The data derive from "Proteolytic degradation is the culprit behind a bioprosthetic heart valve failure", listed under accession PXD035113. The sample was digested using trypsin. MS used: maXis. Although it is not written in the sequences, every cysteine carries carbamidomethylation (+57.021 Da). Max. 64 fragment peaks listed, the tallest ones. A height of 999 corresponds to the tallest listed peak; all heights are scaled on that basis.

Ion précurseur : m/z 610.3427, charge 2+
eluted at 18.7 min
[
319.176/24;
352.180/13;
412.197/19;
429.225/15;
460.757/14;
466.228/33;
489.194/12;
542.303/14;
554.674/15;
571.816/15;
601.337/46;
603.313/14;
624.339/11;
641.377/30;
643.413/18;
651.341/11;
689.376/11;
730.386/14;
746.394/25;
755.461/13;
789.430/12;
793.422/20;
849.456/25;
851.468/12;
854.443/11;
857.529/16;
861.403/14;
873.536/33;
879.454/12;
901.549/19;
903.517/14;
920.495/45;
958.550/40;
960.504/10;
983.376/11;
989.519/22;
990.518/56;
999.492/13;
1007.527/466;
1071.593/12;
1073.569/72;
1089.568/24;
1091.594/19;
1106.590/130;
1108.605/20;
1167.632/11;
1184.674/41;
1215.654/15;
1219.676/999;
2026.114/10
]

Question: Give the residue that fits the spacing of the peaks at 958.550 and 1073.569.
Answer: Subtraction gives 115.019, which matches the residue mass of aspartate (D) (115.027).

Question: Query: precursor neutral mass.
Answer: 1218.671 Da, found by subtracting 1.00728 from the m/z and multiplying the difference by 2.

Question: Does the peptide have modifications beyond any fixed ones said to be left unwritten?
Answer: No modifications to list.

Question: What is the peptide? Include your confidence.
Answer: LVSANRLFGDK
Match probability: 0.99

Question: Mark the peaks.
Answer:
y8++	460.757
y4	466.228
parent-H2O++	601.337
b6-NH3	624.339
b6	641.377
y7	849.456
y8	920.495
b9	958.550
y9-H2O	989.519
y9-NH3	990.518
y9	1007.527
b10	1073.569
y10-NH3	1089.568
y10	1106.590
parent	1219.676

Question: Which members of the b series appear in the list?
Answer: b6, b9 and b10.

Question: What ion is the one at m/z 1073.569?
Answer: You are looking at b10 at m/z 1073.569, which corresponds to the first 10 residues (LVSANRLFGD), charge 1+.

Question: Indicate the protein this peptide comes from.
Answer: Antithrombin-III (SERPINC1, P01008), residues 172 to 182.